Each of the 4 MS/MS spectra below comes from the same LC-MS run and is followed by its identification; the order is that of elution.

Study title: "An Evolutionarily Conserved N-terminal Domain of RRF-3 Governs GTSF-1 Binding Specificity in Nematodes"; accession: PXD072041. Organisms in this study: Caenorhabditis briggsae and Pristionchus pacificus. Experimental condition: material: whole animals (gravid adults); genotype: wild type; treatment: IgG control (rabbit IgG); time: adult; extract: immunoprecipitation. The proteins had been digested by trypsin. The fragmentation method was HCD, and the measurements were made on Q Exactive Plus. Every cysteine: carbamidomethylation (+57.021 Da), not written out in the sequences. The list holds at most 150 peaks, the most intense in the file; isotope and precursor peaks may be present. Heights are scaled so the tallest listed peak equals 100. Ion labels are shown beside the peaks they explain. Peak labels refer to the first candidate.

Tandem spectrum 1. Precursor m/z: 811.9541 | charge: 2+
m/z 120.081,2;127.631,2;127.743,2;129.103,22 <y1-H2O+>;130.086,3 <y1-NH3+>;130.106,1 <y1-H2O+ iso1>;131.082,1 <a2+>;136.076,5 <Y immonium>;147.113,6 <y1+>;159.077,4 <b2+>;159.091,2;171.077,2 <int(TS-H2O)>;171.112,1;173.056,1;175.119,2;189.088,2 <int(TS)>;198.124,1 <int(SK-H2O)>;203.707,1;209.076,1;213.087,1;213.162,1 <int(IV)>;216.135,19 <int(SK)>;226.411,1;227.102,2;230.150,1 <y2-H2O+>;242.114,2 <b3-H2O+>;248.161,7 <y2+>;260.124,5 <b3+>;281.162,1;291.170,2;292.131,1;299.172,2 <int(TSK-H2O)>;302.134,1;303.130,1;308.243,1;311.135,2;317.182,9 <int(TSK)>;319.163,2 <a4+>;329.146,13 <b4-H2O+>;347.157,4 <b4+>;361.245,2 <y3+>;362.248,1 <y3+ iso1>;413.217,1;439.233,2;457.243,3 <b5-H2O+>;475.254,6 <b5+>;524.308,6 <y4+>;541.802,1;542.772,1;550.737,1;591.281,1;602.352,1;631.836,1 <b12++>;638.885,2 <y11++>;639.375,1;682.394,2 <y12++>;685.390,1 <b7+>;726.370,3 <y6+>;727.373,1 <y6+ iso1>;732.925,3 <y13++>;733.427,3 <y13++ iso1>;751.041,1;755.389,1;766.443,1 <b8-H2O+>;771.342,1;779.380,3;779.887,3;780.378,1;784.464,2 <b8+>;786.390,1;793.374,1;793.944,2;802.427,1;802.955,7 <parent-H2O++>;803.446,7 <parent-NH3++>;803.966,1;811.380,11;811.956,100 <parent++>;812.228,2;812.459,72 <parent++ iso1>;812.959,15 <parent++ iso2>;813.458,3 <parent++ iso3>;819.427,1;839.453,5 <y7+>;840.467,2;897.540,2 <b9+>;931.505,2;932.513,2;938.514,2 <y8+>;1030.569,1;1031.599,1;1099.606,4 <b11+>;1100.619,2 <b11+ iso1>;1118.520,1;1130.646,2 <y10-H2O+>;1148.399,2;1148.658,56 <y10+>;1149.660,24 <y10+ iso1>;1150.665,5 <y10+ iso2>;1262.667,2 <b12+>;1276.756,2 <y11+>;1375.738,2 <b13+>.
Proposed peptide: SATSKPIVISDYLTK
Conf.: 0.99
PTMs: none | Intensity explained: 85% | Neutral mass: 1621.894 Da

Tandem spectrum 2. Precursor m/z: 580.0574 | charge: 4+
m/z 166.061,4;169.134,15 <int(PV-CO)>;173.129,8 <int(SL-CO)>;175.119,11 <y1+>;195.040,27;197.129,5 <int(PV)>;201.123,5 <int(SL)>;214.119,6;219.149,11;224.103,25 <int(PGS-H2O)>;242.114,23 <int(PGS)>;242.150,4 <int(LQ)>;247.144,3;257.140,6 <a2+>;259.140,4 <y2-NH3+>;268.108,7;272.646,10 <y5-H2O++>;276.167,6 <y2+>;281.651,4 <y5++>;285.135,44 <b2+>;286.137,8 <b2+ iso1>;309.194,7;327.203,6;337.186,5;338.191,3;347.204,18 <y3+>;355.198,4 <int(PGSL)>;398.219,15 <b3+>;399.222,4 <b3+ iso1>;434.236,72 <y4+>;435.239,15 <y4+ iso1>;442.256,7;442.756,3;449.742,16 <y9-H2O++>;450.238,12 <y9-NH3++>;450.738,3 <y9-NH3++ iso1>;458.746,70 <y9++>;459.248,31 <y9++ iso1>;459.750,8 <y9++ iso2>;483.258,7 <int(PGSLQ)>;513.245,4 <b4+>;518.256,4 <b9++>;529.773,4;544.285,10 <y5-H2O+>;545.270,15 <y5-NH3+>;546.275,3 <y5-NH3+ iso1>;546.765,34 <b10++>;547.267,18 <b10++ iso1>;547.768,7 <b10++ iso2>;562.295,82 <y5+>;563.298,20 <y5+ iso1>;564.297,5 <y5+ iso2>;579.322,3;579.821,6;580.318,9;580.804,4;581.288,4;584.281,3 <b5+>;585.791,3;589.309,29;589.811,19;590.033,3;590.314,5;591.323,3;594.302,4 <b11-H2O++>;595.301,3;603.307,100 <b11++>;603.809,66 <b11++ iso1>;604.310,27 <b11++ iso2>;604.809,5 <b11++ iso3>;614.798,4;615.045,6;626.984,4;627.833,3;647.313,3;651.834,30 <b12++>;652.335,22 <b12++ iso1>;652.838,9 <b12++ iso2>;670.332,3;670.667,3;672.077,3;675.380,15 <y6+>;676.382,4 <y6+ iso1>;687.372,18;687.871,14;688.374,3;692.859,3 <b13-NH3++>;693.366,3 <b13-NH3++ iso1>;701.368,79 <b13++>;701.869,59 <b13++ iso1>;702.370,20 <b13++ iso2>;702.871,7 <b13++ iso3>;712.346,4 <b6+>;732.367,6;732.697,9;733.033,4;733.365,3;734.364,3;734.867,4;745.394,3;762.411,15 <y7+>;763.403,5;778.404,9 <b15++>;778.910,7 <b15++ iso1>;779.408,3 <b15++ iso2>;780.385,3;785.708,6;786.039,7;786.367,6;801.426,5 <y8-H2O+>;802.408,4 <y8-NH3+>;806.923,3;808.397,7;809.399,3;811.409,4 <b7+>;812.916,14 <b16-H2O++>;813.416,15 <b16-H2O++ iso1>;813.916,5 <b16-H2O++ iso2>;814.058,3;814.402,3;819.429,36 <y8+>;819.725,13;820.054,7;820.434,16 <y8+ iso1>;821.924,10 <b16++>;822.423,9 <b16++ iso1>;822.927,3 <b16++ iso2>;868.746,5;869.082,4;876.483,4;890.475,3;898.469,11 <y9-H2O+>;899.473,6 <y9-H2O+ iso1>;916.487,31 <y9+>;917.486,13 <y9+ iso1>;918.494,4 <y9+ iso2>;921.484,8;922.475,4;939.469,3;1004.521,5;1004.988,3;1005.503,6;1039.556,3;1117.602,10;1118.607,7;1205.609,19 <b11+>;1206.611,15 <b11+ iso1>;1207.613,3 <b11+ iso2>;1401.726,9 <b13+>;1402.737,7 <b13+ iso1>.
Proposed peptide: FHLDAQVSHGLPVPGSLQSATR
Conf.: 0.99
PTMs: none | Intensity explained: 77% | Neutral mass: 2316.200 Da

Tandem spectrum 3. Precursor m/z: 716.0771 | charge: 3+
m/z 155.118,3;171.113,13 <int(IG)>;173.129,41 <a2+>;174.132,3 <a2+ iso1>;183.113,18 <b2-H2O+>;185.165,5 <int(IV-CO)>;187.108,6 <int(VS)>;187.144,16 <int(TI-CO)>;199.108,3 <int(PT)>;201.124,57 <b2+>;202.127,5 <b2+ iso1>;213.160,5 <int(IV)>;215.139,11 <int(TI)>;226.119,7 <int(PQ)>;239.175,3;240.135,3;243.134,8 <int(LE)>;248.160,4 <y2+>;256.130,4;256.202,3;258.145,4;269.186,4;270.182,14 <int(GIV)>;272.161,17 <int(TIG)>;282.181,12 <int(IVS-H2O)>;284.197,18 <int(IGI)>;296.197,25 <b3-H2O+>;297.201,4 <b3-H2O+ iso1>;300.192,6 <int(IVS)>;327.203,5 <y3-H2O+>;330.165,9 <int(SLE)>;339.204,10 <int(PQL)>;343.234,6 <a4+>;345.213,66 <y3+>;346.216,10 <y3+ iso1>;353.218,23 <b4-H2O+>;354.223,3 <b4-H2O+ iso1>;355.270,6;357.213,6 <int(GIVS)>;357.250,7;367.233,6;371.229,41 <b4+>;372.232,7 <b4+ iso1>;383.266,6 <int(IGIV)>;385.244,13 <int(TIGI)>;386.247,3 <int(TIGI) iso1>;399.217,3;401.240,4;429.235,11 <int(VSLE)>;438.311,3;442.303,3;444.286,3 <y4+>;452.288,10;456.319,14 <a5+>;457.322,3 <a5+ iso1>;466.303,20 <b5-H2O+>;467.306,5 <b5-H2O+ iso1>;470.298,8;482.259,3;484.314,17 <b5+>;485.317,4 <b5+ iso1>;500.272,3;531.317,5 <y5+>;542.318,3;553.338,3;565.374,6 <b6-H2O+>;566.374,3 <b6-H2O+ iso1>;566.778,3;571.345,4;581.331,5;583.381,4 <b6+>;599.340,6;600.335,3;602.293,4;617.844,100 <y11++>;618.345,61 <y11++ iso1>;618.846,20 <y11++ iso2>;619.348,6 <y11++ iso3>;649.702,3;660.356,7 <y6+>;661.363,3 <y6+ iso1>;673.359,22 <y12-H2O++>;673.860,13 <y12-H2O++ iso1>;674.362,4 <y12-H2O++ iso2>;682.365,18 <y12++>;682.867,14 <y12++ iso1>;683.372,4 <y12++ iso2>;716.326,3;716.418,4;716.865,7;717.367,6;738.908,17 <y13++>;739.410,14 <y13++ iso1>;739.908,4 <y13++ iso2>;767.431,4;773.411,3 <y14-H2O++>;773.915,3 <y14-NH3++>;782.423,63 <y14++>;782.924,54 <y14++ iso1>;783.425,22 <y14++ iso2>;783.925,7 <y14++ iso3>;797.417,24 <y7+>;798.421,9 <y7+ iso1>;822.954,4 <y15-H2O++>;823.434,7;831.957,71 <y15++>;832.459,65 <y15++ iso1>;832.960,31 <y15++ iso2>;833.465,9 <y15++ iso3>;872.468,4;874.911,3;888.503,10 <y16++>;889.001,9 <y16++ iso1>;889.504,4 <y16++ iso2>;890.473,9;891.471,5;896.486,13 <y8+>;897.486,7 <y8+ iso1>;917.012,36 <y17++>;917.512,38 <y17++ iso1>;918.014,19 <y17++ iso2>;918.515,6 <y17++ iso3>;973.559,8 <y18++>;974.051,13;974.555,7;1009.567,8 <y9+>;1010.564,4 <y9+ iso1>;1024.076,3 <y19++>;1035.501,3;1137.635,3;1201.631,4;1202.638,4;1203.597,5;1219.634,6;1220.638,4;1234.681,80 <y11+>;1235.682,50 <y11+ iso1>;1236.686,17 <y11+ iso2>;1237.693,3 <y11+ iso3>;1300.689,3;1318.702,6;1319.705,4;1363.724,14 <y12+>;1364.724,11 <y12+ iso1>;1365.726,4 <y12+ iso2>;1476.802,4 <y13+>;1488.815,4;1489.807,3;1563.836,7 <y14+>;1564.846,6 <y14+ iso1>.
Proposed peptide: VTIGIVSLEPQLVHESVPTK
Conf.: 0.99
PTMs: none | Intensity explained: 88% | Neutral mass: 2145.209 Da

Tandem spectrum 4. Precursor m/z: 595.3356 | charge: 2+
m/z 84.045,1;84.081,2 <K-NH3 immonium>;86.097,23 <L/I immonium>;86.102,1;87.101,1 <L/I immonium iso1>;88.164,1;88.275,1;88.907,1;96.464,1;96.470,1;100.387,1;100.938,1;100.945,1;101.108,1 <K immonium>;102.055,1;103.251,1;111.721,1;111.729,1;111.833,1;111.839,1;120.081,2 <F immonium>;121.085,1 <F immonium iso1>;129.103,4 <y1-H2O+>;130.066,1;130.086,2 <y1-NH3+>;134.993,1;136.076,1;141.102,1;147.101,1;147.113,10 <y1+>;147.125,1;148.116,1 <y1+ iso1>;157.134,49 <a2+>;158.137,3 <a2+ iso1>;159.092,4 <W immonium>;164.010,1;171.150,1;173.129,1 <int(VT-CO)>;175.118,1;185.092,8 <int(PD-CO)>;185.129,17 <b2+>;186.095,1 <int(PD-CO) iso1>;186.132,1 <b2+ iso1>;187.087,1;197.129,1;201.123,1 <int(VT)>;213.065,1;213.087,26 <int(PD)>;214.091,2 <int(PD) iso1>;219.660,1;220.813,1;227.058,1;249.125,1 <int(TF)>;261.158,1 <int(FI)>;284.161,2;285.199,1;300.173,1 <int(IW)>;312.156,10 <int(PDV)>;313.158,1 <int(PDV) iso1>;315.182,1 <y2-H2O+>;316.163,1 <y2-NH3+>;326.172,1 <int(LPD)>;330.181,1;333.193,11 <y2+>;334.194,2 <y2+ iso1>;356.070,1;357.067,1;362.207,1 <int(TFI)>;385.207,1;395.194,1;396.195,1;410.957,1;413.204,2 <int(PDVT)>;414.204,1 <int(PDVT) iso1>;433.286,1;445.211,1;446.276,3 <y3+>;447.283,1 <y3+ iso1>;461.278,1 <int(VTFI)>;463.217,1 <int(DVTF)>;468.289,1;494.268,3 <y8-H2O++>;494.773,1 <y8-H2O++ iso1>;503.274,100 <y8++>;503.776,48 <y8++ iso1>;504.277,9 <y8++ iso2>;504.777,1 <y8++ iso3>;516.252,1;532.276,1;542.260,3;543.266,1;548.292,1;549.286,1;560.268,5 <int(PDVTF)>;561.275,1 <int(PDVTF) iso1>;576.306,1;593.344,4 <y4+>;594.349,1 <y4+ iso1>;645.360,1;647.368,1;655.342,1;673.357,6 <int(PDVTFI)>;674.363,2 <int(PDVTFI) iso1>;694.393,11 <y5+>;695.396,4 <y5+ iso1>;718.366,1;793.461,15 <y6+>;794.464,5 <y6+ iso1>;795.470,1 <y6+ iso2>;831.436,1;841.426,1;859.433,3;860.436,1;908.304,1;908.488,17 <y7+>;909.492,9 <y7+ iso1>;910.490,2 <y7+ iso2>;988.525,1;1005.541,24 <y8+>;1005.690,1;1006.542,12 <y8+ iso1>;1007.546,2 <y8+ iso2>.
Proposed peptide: ALPDVTFIWK
Conf.: 0.99
PTMs: none | Intensity explained: 92% | Neutral mass: 1188.657 Da